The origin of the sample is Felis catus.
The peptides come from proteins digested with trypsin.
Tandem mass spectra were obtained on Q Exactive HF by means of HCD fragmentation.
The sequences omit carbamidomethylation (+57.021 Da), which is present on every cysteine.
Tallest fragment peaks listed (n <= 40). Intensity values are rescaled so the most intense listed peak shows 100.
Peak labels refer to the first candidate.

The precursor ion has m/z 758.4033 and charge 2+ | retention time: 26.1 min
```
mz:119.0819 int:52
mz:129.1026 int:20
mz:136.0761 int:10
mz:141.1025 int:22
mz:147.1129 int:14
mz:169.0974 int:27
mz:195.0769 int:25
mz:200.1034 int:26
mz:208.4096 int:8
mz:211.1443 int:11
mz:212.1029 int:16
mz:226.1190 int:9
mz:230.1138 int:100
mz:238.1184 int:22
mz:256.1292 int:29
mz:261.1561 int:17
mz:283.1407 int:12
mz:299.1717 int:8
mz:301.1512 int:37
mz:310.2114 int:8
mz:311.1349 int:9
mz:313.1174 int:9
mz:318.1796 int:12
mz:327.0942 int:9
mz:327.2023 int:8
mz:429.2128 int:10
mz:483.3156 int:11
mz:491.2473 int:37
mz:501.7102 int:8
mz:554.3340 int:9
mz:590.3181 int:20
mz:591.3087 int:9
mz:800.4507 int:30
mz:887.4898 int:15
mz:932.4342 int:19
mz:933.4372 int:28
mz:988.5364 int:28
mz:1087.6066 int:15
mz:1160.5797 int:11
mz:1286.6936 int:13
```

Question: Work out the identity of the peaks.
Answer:
ion	m/z
b2	230.1138
b3	301.1512
y4	491.2473
y7	800.4507
y9	988.5364
int(QA)	200.1034
y1-H2O	129.1026
y5	590.3181
y2	261.1561
b2-H2O	212.1029
y8	887.4898
y10	1087.6066
y1	147.1129
y12	1286.6936
b3-H2O	283.1407
int(PI)	211.1443
b4	429.2128
int(PIV)	310.2114
int(AQV)	299.1717

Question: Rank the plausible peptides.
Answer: TQAQVTSPIVTENK (confidence 99%)

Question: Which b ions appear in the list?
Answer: b2, b3 and b4.

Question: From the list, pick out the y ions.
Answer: y1, y2, y4, y5, y7, y8, y9, y10 and y12.

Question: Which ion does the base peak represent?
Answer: m/z 230.1138 represents b2, namely the first 2 residues (TQ), charge 1+.

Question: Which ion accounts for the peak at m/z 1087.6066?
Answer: The ion y10 gives the peak at m/z 1087.6066; it corresponds to the last 10 residues (VTSPIVTENK), charge 1+.